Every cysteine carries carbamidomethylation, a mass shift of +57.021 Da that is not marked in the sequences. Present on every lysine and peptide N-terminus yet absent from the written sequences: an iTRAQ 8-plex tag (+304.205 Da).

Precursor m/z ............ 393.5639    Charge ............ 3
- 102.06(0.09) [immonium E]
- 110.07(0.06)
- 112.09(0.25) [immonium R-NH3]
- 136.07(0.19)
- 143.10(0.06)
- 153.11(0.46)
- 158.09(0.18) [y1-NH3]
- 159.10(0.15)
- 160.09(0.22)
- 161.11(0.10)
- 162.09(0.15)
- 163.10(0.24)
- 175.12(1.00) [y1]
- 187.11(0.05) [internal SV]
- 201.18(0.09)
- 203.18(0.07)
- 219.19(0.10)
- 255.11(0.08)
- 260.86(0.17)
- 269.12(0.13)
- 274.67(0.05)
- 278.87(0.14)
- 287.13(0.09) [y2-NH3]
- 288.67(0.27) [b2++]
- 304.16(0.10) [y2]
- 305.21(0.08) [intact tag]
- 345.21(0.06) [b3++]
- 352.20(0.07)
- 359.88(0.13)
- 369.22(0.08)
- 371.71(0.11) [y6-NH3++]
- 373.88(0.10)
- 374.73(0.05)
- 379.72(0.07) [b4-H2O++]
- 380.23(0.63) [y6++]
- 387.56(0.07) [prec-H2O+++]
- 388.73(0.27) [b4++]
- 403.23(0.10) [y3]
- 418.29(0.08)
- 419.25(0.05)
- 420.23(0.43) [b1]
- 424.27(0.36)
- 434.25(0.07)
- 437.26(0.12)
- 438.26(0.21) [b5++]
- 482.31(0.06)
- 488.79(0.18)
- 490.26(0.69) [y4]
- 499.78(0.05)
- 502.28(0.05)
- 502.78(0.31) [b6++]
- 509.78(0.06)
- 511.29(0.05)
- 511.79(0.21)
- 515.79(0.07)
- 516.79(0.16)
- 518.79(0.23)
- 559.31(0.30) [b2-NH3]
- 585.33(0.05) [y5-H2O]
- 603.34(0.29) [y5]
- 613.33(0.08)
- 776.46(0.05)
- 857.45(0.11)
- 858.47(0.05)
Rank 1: DRISVER (0.99)
Modified residues: only the fixed ones | Formula: C42[13C]7H87N16[15N]O16 | Backbone bonds with an ion: 6 of 6 | Order not fixed by the main ion series: none

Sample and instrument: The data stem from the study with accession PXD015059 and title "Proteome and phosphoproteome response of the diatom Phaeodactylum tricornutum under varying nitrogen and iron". The biological source of the sample is Phaeodactylum tricornutum. Experimental condition: material: cells. Enzyme: trypsin. Spectra were acquired on LTQ Orbitrap Velos.